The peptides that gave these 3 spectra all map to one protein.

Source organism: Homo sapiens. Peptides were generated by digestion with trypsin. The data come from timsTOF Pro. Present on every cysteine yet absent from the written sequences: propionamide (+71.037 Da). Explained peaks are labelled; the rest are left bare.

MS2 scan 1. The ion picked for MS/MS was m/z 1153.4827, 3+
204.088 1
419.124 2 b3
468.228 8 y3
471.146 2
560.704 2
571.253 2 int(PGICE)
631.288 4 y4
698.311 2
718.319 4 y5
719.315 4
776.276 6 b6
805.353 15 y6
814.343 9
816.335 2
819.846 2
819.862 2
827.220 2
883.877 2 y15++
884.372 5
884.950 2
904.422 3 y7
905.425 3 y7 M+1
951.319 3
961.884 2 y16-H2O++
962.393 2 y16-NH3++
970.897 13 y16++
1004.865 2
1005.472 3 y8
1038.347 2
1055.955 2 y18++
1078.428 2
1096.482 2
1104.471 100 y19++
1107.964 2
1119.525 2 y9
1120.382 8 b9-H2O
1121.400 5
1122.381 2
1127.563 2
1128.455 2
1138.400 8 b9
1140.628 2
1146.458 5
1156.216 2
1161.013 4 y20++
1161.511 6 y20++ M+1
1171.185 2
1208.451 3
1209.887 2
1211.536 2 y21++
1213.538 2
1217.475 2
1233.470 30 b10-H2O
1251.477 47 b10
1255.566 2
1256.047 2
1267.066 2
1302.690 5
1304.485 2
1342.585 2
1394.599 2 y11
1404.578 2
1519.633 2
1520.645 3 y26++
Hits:
* CEDIDECSTIPGICEGGECTNTVSSYFCK (confidence 99%)

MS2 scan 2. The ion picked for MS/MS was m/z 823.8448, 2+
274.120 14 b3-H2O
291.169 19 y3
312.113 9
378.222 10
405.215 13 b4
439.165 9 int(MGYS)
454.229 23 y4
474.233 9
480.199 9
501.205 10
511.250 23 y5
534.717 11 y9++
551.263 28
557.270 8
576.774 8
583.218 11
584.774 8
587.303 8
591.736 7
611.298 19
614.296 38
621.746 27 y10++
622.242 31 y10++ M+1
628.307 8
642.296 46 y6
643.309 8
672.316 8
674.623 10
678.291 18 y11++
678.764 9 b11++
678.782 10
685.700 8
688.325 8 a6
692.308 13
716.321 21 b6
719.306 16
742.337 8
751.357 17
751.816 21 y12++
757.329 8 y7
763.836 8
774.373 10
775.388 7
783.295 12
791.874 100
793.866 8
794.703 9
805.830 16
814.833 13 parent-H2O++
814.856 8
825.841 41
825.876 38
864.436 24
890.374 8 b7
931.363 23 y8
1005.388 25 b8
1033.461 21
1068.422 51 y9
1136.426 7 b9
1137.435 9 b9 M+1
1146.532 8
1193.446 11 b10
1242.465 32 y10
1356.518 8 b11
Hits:
* GSFICHCDMGYSGK (confidence 99%)

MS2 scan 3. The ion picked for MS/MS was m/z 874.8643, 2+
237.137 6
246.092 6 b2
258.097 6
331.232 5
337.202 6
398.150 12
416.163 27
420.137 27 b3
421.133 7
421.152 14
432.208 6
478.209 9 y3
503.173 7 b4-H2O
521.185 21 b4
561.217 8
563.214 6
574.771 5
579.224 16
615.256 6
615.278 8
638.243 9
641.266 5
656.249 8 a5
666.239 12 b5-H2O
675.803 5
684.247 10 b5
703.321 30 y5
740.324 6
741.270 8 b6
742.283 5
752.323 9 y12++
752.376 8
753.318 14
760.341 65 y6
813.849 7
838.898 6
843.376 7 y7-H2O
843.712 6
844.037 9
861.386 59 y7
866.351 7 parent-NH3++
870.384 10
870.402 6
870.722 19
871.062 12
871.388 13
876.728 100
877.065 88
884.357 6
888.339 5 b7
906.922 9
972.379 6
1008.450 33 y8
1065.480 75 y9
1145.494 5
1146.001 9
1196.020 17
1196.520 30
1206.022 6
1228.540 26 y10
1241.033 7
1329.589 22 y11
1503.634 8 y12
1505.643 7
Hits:
* CACTYGFTGPQCER (confidence 99%)

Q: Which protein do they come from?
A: Fibrillin-1 (FBN1, P35555).